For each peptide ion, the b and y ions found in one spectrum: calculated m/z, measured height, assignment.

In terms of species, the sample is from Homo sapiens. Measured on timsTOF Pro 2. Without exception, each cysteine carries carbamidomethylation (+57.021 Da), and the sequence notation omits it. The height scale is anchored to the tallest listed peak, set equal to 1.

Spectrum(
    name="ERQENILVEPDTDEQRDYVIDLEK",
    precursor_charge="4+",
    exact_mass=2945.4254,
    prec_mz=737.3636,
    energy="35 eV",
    mzs=[272.13, 276.16, 385.69, 389.24, 442.24, 491.77, 504.27, 543.25, 575.81, 617.35, 657.30, 704.36, 716.42, 770.37, 770.38, 812.40, 869.91, 879.48, 883.46, 918.44, 982.53, 982.96, 994.51, 1032.49, 1089.03, 1111.57, 1145.58, 1278.67, 1623.79],
    intensities=[0.367, 0.476, 0.542, 0.458, 0.310, 0.249, 0.393, 0.175, 0.384, 0.109, 0.258, 0.314, 0.236, 0.869, 1.000, 0.218, 0.201, 0.197, 0.476, 0.865, 0.197, 0.677, 0.205, 0.367, 0.218, 0.087, 0.144, 0.114, 0.114],
    ann=["b4++", "y2+", "b6++", "y3+", "b7++", "b8++", "y4+", "b4+", "y9++", "y5+", "b5+", "y11++", "y6+", "b13++", "b6+", "y13++", "y14++", "y7+", "b7+", "y15++", "b8+", "y16++", "y8+", "y17++", "y18++", "b9+", "y19++", "y10+", "y13+"]
)

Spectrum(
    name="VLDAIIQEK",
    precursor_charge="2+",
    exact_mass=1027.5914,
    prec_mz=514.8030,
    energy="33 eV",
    mzs=[213.16, 276.16, 404.21, 517.30, 630.38, 701.42, 816.45, 929.53],
    intensities=[0.479, 0.546, 0.664, 1.000, 0.420, 0.580, 0.445, 0.420],
    ann=["b2+", "y2+", "y3+", "y4+", "y5+", "y6+", "y7+", "y8+"]
)

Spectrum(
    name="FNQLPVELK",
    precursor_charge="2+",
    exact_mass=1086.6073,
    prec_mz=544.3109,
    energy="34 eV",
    mzs=[260.20, 262.12, 389.24, 390.18, 488.31, 585.36, 698.44, 826.50],
    intensities=[0.585, 0.255, 0.269, 0.309, 0.371, 1.000, 0.309, 0.142],
    ann=["y2+", "b2+", "y3+", "b3+", "y4+", "y5+", "y6+", "y7+"]
)

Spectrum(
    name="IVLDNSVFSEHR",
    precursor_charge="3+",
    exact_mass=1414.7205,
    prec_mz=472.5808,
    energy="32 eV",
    mzs=[312.18, 326.24, 441.22, 441.27, 528.25, 642.35, 675.32, 774.39, 861.42, 975.46, 975.51, 1090.49, 1203.58],
    intensities=[0.260, 0.029, 0.409, 0.168, 1.000, 0.209, 0.787, 0.812, 0.302, 0.298, 0.216, 0.206, 0.102],
    ann=["y2+", "b3+", "y3+", "b4+", "y4+", "b6+", "y5+", "y6+", "y7+", "y8+", "b9+", "y9+", "y10+"]
)

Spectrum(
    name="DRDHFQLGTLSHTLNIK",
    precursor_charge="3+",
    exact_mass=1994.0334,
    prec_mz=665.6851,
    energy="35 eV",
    mzs=[262.61, 336.15, 374.24, 387.16, 400.18, 406.73, 456.72, 463.28, 485.23, 487.32, 513.80, 524.22, 535.75, 588.37, 592.30, 598.85, 671.29, 725.43, 799.35, 812.46, 868.43, 912.43, 925.55, 1070.50, 1083.62],
    intensities=[0.409, 0.423, 0.545, 0.396, 0.373, 0.482, 0.604, 0.150, 0.423, 0.236, 0.223, 0.304, 0.436, 0.377, 0.604, 0.191, 1.000, 0.359, 0.232, 0.432, 0.182, 0.105, 0.236, 0.241, 0.495],
    ann=["b4++", "b5++", "y3+", "b3+", "b6++", "y7++", "b7++", "y8++", "b8++", "y4+", "y9++", "b4+", "b9++", "y5+", "b10++", "y11++", "b5+", "y6+", "b6+", "y7+", "b15++", "b7+", "y8+", "b9+", "y10+"]
)

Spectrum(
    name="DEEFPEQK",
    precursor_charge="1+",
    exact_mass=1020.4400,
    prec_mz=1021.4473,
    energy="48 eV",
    mzs=[275.17, 374.12, 501.27, 521.19, 648.34, 747.28, 777.38, 875.34, 906.42],
    intensities=[0.498, 0.327, 1.000, 0.327, 0.351, 0.114, 0.161, 0.118, 0.303],
    ann=["y2+", "b3+", "y4+", "b4+", "y5+", "b6+", "y6+", "b7+", "y7+"]
)

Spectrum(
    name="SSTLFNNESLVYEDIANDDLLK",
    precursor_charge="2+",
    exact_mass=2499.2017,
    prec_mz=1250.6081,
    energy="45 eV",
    mzs=[260.20, 389.20, 488.31, 603.33, 650.31, 717.38, 788.41, 893.40, 901.50, 980.43, 1016.53, 1145.57, 1192.58, 1308.63, 1407.70, 1484.69],
    intensities=[0.667, 0.613, 0.473, 0.602, 0.108, 0.925, 0.484, 0.527, 0.570, 1.000, 0.559, 0.559, 0.538, 0.108, 0.247, 0.097],
    ann=["y2+", "b4+", "y4+", "y5+", "b6+", "y6+", "y7+", "b8+", "y8+", "b9+", "y9+", "y10+", "b11+", "y11+", "y12+", "b13+"]
)

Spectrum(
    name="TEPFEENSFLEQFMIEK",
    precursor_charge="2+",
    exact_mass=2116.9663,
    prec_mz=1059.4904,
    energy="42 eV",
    mzs=[276.16, 389.24, 475.22, 520.28, 604.26, 667.35, 733.30, 795.41, 924.45, 934.38, 1037.53, 1081.45, 1184.60, 1194.53, 1271.63, 1323.57, 1385.68, 1643.76],
    intensities=[0.786, 1.000, 0.330, 0.196, 0.500, 0.518, 0.384, 0.544, 0.562, 0.527, 0.303, 0.554, 0.339, 0.527, 0.080, 0.205, 0.652, 0.170],
    ann=["y2+", "y3+", "b4+", "y4+", "b5+", "y5+", "b6+", "y6+", "y7+", "b8+", "y8+", "b9+", "y9+", "b10+", "y10+", "b11+", "y11+", "y13+"]
)

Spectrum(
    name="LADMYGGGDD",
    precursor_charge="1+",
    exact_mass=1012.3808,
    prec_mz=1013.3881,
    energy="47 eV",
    mzs=[300.16, 363.11, 420.14, 431.20, 583.20, 594.26, 651.28, 708.30, 714.24, 765.32, 829.27, 880.35],
    intensities=[0.754, 0.585, 0.610, 0.424, 1.000, 0.932, 0.881, 0.652, 0.432, 0.424, 0.525, 0.415],
    ann=["b3+", "y4+", "y5+", "b4+", "y6+", "b5+", "b6+", "b7+", "y7+", "b8+", "y8+", "b9+"]
)

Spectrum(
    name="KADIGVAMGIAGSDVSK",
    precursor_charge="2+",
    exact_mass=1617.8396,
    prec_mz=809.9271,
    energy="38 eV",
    mzs=[428.25, 448.24, 584.34, 592.29, 655.38, 663.33, 776.41, 786.42, 833.44, 843.44, 956.52, 964.48, 1027.56, 1035.51, 1134.58, 1171.61, 1191.60, 1286.64, 1385.71],
    intensities=[0.552, 1.000, 0.216, 0.362, 0.379, 0.854, 0.517, 0.078, 0.845, 0.293, 0.457, 0.405, 0.500, 0.336, 0.741, 0.595, 0.319, 0.233, 0.379],
    ann=["b4+", "y4+", "b6+", "y6+", "b7+", "y7+", "y8+", "b8+", "y9+", "b9+", "b10+", "y10+", "b11+", "y11+", "y12+", "b13+", "y13+", "b14+", "b15+"]
)

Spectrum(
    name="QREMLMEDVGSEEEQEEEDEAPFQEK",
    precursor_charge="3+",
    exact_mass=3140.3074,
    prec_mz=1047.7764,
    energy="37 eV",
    mzs=[404.21, 517.23, 551.28, 566.76, 638.79, 648.34, 658.33, 703.31, 719.37, 767.83, 789.37, 804.34, 832.35, 848.41, 868.86, 896.38, 918.42, 960.90, 963.44, 976.90, 1005.41, 1025.42, 1033.44, 1092.48, 1132.51, 1211.98, 1221.53, 1247.50, 1364.56, 1369.56, 1405.61, 1478.63],
    intensities=[0.504, 1.000, 0.248, 0.718, 0.692, 0.735, 0.513, 0.872, 0.316, 0.684, 0.692, 0.675, 0.470, 0.385, 0.590, 0.410, 0.539, 0.162, 0.846, 0.684, 0.598, 0.179, 0.641, 0.239, 0.265, 0.820, 0.265, 0.632, 0.162, 0.154, 0.487, 0.197],
    ann=["y3+", "b8++", "y4+", "b9++", "b11++", "y5+", "b5+", "b12++", "y6+", "b13++", "b6+", "y13++", "b14++", "y7+", "y14++", "b15++", "b7+", "b16++", "y8+", "y16++", "y17++", "b17++", "b8+", "y9+", "b9+", "b20++", "y10+", "b21++", "y23++", "b23++", "b12+", "y12+"]
)